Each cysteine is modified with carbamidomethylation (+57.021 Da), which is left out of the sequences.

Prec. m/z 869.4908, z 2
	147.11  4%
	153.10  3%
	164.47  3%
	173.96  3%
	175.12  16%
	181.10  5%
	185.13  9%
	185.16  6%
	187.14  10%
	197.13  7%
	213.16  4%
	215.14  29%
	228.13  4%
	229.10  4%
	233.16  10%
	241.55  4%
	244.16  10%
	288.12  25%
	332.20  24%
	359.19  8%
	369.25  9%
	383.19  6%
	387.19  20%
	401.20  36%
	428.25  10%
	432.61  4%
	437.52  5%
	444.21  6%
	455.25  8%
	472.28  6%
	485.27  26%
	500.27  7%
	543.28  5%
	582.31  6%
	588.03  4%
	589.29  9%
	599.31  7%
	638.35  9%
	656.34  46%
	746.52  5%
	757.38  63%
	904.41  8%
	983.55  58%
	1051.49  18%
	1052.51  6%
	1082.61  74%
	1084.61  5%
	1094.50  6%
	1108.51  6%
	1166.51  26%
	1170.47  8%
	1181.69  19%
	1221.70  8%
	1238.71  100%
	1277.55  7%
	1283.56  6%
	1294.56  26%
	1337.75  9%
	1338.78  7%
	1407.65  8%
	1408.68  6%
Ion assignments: 147.11 y1 | 244.16 y2 | 428.25 y4 | 485.27 y5 | 599.31 y6 | 656.34 y7 | 757.38 y8 | 983.55 y10 | 1082.61 y11 | 1181.69 y12 | 1238.71 y13 | 215.14 b2 | 401.20 b4 | 500.27 b5 | 197.13 b2-H2O | 383.19 b4-H2O | 638.35 b7-H2O | 187.14 a2 | 472.28 a5 | 185.16 internal VL-CO | 213.16 internal VL | 288.12 internal TAD | 369.25 internal GVVL | 387.19 internal TADV
Best hit: ITADVGVVLITGNGPSPK (more likely than not, 70%) or ITADVGVVIITGNGPSPK (less likely, 25%)
The sequence fits with Ile and with Leu.
Likely interfering peptide: ALFLQDFNNSPTTDR [z=2] - 175.12 y1 | 185.13 b2 | 332.20 b3 | 589.29 y5 | 904.41 y8 | 1051.49 y9 | 1166.51 y10 | 1294.56 y11 | 1407.65 y12

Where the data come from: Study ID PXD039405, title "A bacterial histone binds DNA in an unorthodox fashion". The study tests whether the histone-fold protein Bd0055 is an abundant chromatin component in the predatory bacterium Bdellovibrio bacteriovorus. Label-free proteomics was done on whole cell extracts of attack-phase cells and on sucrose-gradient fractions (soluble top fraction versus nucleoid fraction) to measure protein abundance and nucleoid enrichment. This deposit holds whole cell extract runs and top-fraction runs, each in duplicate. Recorded for this sample: organism: Bdellovibrio bacteriovorus; material: cells; extract: whole cell extract; method: Q Exactive, HCD, 120 min gradient. The protease here was trypsin. The technique used to fragment the peptides was HCD.